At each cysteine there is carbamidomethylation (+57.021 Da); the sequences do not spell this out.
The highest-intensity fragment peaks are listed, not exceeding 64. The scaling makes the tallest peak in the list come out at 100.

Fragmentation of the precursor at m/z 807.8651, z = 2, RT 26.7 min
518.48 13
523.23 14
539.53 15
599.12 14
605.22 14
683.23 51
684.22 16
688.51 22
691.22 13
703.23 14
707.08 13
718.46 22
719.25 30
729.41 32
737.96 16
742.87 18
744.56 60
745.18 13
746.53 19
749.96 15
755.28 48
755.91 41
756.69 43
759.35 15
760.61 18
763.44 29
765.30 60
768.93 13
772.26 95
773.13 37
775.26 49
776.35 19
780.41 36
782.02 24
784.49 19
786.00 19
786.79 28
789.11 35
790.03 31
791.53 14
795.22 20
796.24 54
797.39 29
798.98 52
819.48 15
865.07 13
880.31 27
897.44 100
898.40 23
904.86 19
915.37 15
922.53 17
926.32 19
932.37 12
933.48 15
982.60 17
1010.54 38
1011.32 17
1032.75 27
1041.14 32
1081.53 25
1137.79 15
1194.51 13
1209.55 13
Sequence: VMDSTAITLCM[Oxidation]DNK (90%)
Chemical formula: C64H111N17O25S3; Explained intensity: 26%; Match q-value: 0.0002; Residues the ladder does not order: V1-T5, M11-K14
Ions assigned: y7 (897.44) | y6 (796.24) | precursor-H2O++ (798.98) | y5 (683.23) | y8 (1010.54) | y6 13C (797.39) | y9 (1081.53) | y7 13C (898.40) | b7 (718.46) | y5 13C (684.22) | b8 (819.48) | y4 (523.23) | b6 (605.22)

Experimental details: Sample: Eubacterium limosum. Conditions of this sample: strain: ATCC 8486; genome: CP019962.1; material: cells; treatment: gamma-butyrobetaine as growth substrate; dose: 50 mM; medium: defined anaerobic low salt medium. Proteins were digested with trypsin. Instrument | Orbitrap Fusion. Expect fragment mass errors of up to 0.5 m/z.